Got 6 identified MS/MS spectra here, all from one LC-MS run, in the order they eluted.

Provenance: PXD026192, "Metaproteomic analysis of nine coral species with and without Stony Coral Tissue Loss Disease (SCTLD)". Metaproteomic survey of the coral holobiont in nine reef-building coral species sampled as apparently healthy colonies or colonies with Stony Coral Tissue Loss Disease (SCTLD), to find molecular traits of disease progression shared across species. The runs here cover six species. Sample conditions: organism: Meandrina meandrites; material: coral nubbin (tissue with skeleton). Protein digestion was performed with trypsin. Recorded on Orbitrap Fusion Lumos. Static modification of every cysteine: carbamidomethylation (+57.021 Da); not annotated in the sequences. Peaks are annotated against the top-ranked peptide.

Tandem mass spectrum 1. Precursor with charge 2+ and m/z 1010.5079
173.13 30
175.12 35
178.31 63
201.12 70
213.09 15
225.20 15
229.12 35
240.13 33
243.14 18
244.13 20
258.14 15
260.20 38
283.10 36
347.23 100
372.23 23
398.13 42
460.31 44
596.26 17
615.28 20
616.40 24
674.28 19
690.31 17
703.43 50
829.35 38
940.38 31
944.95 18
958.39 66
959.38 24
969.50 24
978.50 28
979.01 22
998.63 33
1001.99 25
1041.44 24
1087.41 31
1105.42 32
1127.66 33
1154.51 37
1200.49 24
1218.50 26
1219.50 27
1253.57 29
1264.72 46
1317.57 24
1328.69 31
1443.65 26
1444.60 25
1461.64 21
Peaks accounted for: [(347.23, "y3"), (201.12, "internal-IS"), (958.39, "b8"), (703.43, "y7"), (1264.72, "y12-CH4SO"), (460.31, "y4"), (398.13, "b4-H2O"), (829.35, "b7"), (260.20, "y2"), (1154.51, "b10-CH4SO"), (283.10, "b3-H2O"), (229.12, "internal-DL"), (1127.66, "y11-CH4SO"), (1105.42, "b9"), (1087.41, "b9-H2O"), (940.38, "b8-H2O"), (173.13, "internal-IS-CO"), (978.50, "precursor-CH4SO^2"), (1219.50, "b10 M+1"), (1218.50, "b10"), (1001.99, "precursor-NH3^2"), (1444.60, "b13-NH3"), (616.40, "y6"), (1317.57, "b11"), (1200.49, "b10-H2O"), (1461.64, "b13"), (244.13, "internal-VSG"), (674.28, "b6-H2O")]
Sequence: EGNDLYHEM[Oxidation]IVSGVISLK
Match confidence: confident
Mods: oxidation on M9; Order not fixed by the main ion series: E1-H7, L17-K18

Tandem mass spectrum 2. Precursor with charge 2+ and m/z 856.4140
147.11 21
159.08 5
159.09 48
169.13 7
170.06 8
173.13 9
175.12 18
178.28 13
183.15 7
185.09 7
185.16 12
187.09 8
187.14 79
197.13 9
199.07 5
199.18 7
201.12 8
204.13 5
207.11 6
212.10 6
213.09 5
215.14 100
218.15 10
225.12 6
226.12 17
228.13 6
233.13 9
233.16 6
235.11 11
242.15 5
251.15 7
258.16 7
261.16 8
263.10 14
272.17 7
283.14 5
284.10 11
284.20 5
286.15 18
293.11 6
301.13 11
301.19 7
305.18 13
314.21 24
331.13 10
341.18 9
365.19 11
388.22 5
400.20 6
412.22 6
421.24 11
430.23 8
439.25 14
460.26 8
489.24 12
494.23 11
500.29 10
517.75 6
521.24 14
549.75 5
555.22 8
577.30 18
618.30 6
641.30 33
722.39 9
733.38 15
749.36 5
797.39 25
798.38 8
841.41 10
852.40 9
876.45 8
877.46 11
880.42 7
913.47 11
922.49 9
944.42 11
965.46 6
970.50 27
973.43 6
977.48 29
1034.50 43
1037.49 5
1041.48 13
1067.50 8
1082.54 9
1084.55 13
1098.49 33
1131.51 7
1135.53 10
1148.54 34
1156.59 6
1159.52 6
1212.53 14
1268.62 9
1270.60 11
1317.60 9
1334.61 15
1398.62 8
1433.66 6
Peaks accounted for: [(215.14, "b2"), (187.14, "a2"), (159.09, "immonium W"), (1034.50, "y10-CH4SO"), (1148.54, "y11-CH4SO"), (641.30, "y5"), (1098.49, "y10"), (977.48, "y9-CH4SO"), (797.39, "y7"), (314.21, "b3"), (147.11, "y1"), (577.30, "y5-CH4SO"), (521.24, "y9^2"), (1212.53, "y11"), (1041.48, "y9"), (489.24, "y9-CH4SO^2"), (365.19, "y3"), (494.23, "y4"), (944.42, "y8"), (218.15, "y2"), (500.29, "b4"), (197.13, "b2-H2O"), (201.12, "y2-NH3"), (1398.62, "y12"), (880.42, "y8-CH4SO"), (301.19, "y3-CH4SO"), (517.75, "y10-CH4SO^2"), (400.20, "internal-VWN"), (549.75, "y10^2")]
Sequence: TIVWNGPM[Oxidation]GVFEM[Oxidation]AK
Match confidence: confident
Mods: oxidation on M8 and oxidation on M13; Order not fixed by the main ion series: T1-I2, G9-V10

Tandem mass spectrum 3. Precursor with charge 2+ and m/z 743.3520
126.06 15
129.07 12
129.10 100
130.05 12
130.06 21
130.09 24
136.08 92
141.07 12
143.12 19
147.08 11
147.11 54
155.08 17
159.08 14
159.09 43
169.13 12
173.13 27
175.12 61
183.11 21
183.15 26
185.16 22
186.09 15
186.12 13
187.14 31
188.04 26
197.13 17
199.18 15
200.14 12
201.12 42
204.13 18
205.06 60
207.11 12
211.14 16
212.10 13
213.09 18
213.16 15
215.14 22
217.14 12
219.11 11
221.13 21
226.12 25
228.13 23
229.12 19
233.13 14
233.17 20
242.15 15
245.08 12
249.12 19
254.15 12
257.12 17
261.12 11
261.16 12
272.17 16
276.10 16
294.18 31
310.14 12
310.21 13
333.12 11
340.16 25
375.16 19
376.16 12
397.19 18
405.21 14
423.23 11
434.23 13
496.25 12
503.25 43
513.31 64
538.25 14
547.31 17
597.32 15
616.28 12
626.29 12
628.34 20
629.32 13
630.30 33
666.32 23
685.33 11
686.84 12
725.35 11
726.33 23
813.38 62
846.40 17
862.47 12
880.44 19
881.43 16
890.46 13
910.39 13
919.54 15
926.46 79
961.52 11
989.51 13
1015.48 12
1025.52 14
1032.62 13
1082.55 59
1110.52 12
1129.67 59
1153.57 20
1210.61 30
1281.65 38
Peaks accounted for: [(129.10, "y1-H2O"), (926.46, "y8"), (813.38, "y7"), (205.06, "b2"), (1082.55, "y10"), (147.11, "y1"), (1281.65, "y13"), (294.18, "y2"), (1210.61, "y12"), (340.16, "b5-CH4SO"), (130.09, "y1-NH3"), (228.13, "internal-AGV"), (397.19, "b6-CH4SO"), (257.12, "internal-AGAG"), (276.10, "b3"), (242.15, "internal-LAG"), (186.09, "internal-GAG"), (538.25, "y4"), (405.21, "y3-H2O"), (1025.52, "y9"), (212.10, "b3-CH4SO"), (141.07, "b2-CH4SO"), (496.25, "b7-CH4SO"), (333.12, "b4"), (423.23, "y3")]
Sequence: GM[Oxidation]AGAGVLAGFDEFK
Match confidence: probable
Mods: oxidation on M2; Order not fixed by the main ion series: G1-M2, A9-F11

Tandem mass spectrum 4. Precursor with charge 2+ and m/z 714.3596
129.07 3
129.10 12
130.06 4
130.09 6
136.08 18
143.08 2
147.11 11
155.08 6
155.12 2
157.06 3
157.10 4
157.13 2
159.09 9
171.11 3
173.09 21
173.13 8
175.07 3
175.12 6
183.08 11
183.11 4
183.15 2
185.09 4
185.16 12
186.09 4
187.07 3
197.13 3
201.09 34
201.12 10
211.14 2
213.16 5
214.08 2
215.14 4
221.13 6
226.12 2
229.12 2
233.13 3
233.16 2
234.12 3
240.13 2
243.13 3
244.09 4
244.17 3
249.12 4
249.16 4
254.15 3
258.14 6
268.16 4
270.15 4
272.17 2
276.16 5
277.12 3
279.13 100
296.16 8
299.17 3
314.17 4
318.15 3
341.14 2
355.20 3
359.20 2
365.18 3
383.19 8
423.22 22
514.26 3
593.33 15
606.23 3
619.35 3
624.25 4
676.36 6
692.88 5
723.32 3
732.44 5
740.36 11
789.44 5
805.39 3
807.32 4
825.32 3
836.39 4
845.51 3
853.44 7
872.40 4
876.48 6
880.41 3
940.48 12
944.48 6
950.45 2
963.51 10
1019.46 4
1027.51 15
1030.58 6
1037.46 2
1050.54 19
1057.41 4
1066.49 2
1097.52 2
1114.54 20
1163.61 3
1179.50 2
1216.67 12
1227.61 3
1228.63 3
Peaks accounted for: [(201.09, "b2"), (423.22, "y3"), (173.09, "a2"), (1114.54, "y10"), (1050.54, "y10-CH4SO"), (1027.51, "y9"), (593.33, "y5"), (129.10, "y1-H2O"), (940.48, "y8"), (183.08, "b2-H2O"), (147.11, "y1"), (740.36, "y6"), (963.51, "y9-CH4SO"), (383.19, "b4-H2O"), (296.16, "b3-H2O"), (853.44, "y7"), (130.09, "y1-NH3"), (876.48, "y8-CH4SO"), (258.14, "y2-H2O"), (676.36, "y6-CH4SO"), (789.44, "y7-CH4SO"), (276.16, "y2"), (314.17, "b3"), (318.15, "internal-LM[Oxidation]G"), (514.26, "y9^2"), (1097.52, "y10-NH3")]
Sequence: EALSSSLM[Oxidation]GIFEK
Match confidence: confident
Mods: oxidation on M8; Order not fixed by the main ion series: E1-A2, G9-I10

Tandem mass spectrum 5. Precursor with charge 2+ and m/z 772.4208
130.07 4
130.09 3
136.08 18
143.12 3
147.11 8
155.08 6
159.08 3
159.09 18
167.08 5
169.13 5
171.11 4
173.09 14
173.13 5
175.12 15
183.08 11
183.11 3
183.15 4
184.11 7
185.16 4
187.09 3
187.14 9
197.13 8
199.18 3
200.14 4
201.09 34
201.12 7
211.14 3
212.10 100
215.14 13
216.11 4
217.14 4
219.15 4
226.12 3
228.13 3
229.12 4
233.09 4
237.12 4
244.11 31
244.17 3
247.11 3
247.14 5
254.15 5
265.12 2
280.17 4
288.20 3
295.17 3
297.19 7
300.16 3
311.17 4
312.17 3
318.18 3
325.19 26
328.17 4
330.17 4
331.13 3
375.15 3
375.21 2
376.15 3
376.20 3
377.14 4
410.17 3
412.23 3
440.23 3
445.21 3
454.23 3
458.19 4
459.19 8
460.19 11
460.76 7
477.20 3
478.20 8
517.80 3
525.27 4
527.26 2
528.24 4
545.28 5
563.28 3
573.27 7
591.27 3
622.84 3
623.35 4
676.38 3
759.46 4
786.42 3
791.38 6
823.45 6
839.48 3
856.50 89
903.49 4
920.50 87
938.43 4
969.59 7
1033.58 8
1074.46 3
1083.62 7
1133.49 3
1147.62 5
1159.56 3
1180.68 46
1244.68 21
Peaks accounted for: [(856.50, "y7-CH4SO"), (920.50, "y7"), (1180.68, "y10-CH4SO"), (201.09, "b2"), (325.19, "internal-PNI"), (1244.68, "y10"), (175.12, "y1"), (173.09, "a2"), (183.08, "b2-H2O"), (1033.58, "y8"), (969.59, "y8-CH4SO"), (460.76, "y7^2"), (823.45, "y6"), (1147.62, "y9"), (311.17, "internal-VPN"), (903.49, "y7-NH3"), (759.46, "y6-CH4SO"), (288.20, "y2"), (676.38, "y5"), (300.16, "b3"), (622.84, "y10^2"), (412.23, "y6^2")]
Sequence: EAVPNIPFQM[Oxidation]LLR
Match confidence: confident
Mods: oxidation on M10; Order not fixed by the main ion series: E1-A2, Q9-L11

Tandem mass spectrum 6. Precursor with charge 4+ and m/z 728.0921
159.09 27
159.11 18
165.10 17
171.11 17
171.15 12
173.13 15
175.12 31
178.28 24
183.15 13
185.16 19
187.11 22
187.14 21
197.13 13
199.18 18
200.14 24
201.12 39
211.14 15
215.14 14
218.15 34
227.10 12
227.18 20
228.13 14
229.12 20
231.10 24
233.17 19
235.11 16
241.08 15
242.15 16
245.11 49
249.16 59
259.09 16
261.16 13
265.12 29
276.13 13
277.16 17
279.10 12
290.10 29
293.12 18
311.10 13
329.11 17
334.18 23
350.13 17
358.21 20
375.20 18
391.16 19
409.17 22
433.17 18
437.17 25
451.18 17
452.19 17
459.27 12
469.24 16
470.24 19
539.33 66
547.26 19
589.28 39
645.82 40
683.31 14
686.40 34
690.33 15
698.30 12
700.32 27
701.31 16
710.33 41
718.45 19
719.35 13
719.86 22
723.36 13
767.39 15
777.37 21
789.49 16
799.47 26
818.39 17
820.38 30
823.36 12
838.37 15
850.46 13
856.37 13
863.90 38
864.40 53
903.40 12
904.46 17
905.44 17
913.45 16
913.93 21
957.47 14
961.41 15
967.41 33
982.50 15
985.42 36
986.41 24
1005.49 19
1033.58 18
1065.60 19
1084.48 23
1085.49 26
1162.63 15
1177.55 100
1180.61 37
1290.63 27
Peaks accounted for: [(1177.55, "y11"), (249.16, "a2"), (864.40, "y16^2 M+1"), (645.82, "y12^2"), (201.12, "y2-NH3"), (589.28, "y11^2"), (863.90, "y16^2"), (985.42, "b8"), (218.15, "y2"), (967.41, "b8-H2O"), (820.38, "y15^2"), (290.10, "internal-SSD"), (1290.63, "y12"), (1085.49, "b9 M+1"), (437.17, "internal-SSDF"), (200.14, "y2-H2O"), (1084.48, "b9"), (334.18, "b3"), (547.26, "y15^3"), (1005.49, "y9"), (451.18, "internal-GYTE"), (904.46, "y8"), (350.13, "internal-SDF"), (277.16, "b2"), (913.45, "y17^2"), (767.39, "y7"), (838.37, "b7-H2O"), (856.37, "b7"), (719.35, "y13^2")]
Sequence: YLGYTEEEVVSSDFIGDTHSSIFDAK
Match confidence: confident
Mods: none; Order not fixed by the main ion series: Y1-L2, Y4-E7, S12-D13, G16-D17, S20-D24, A25-K26